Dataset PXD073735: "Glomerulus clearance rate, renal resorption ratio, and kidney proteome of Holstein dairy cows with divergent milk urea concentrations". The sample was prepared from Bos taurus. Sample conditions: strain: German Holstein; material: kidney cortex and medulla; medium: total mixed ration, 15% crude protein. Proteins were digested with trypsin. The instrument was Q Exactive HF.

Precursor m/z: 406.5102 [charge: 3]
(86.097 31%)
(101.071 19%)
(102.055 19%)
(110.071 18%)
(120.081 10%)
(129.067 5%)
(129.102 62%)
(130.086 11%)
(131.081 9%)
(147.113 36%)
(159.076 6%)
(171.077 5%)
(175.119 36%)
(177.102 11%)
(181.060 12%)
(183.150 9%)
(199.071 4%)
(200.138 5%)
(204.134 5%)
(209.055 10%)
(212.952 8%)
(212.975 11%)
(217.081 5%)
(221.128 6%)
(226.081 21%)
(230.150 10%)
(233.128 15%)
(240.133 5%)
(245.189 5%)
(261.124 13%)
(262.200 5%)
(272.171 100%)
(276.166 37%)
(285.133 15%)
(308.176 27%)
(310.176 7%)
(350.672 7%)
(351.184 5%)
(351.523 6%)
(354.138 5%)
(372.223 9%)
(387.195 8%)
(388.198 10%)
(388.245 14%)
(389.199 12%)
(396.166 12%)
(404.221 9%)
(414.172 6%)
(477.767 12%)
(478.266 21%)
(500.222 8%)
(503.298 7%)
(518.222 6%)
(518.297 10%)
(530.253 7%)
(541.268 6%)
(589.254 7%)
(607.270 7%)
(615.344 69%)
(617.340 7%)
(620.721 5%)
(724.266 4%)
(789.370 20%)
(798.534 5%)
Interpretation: HFESQSDDPR (almost certain)
Formula: C50H72N16O20; Theoretical neutral mass: 1216.5109 Da; Precursor mass error: -1.7 ppm; Share of listed intensity explained: 27%; Backbone bonds with an ion: 6 of 9; From protein: Caspase-3 (CASP7, A0AAA9S706); Order not shown by the fragments: H1-F2, S4-Q5, S6-D7
What each peak is: 272.171 y2, 175.119 y1, 101.071 Q immonium, 102.055 E immonium, 110.071 H immonium, 285.133 b2, 396.166 b3-H2O, 120.081 F immonium, 387.195 y3, 589.254 y5, 414.172 b3